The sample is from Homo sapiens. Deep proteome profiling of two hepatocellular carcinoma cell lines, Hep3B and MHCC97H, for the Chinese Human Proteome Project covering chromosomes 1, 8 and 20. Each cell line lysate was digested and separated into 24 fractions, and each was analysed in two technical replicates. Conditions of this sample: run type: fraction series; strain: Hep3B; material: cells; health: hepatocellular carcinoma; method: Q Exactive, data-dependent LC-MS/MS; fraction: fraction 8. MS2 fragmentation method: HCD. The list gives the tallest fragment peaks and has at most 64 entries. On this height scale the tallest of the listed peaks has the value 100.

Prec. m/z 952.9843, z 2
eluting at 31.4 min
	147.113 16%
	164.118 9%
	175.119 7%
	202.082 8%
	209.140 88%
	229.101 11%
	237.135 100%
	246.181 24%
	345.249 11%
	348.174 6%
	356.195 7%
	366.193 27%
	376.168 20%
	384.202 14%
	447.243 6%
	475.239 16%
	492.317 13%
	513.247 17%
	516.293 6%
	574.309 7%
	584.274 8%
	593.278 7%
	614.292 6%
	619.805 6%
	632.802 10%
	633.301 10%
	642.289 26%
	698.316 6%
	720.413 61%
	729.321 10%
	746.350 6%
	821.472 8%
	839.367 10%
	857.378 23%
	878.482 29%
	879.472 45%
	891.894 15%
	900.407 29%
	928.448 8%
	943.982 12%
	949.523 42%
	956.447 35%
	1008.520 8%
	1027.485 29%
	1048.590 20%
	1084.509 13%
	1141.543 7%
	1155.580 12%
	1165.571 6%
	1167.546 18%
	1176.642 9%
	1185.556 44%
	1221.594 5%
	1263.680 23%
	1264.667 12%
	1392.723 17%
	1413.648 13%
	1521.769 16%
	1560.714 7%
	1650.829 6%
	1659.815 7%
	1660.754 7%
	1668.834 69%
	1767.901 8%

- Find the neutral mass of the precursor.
  1903.954 Da, found by subtracting 1.00728 from the m/z and multiplying the difference by 2.

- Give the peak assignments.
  {"237.135": "b2", "209.140": "a2", "1668.834": "y15", "720.413": "y6", "1185.556": "b11", "949.523": "y9", "956.447": "b8", "878.482": "y8", "1027.485": "b9", "366.193": "b3-H2O", "642.289": "b5", "246.181": "y2", "1263.680": "y12", "857.378": "b7", "376.168": "internal PMF", "1048.590": "y10", "1167.546": "b11-H2O", "513.247": "b4", "1392.723": "y13", "1521.769": "y14", "147.113": "y1", "475.239": "internal PMFV", "384.202": "b3", "1084.509": "b10", "492.317": "y4", "1413.648": "b13", "943.982": "precursor-H2O++", "229.101": "internal PM", "345.249": "y3", "633.301": "b12-NH3++", "839.367": "b7-H2O", "729.321": "b6", "632.802": "b12-H2O++", "1176.642": "y11", "584.274": "b11-H2O++", "1767.901": "y16", "928.448": "a8", "574.309": "internal PMFVV", "1560.714": "b14", "356.195": "internal QVAG", "593.278": "b11++", "614.292": "a5", "698.316": "b13-H2O++", "1650.829": "y15-H2O"}

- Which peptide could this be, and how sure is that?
  HVFEESQVAGTPMFVVK
Est. probability: 99%

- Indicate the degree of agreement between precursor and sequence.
  Calculated m/z: 952.9824; error: +2.0 ppm.

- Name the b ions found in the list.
  b2, b3, b4, b5, b6, b7, b8, b9, b10, b11, b13 and b14.